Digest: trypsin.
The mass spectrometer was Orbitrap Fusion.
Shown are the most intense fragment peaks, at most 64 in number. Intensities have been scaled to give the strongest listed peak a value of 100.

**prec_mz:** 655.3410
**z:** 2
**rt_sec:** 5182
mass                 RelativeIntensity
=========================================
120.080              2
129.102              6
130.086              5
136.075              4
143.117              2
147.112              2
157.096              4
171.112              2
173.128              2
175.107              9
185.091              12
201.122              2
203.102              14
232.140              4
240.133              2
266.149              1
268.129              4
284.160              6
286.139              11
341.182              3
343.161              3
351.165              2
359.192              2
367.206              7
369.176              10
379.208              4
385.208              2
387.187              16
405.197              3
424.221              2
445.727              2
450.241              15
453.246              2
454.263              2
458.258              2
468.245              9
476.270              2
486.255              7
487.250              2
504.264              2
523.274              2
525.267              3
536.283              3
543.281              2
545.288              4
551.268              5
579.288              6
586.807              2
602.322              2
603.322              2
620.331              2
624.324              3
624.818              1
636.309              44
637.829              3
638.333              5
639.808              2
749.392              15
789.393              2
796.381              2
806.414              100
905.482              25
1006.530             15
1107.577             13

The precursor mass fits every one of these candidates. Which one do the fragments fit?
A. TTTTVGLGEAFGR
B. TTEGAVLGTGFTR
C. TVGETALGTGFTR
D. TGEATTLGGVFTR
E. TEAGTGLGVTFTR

A

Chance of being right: 99%
Fragment assignments: 232.14 (y2); 379.21 (y3); 450.24 (y4); 579.29 (y5); 636.31 (y6); 749.39 (y7); 806.41 (y8); 905.48 (y9); 453.25 (y9²⁺); 1006.53 (y10); 1107.58 (y11); 203.10 (b2); 405.20 (b4); 504.26 (b5); 789.39 (y8-NH3); 545.29 (y11-H2O²⁺); 185.09 (b2-H2O); 286.14 (b3-H2O); 387.19 (b4-H2O); 486.26 (b5-H2O); 543.28 (b6-H2O); 175.11 (a2); 476.27 (a5); 129.10 (int. VG-CO); 143.12 (int. GL-CO); 157.10 (int. VG); 171.11 (int. GL); 173.13 (int. TV-CO); 201.12 (int. TV); 359.19 (int. TTVG); 120.08 (imm(F))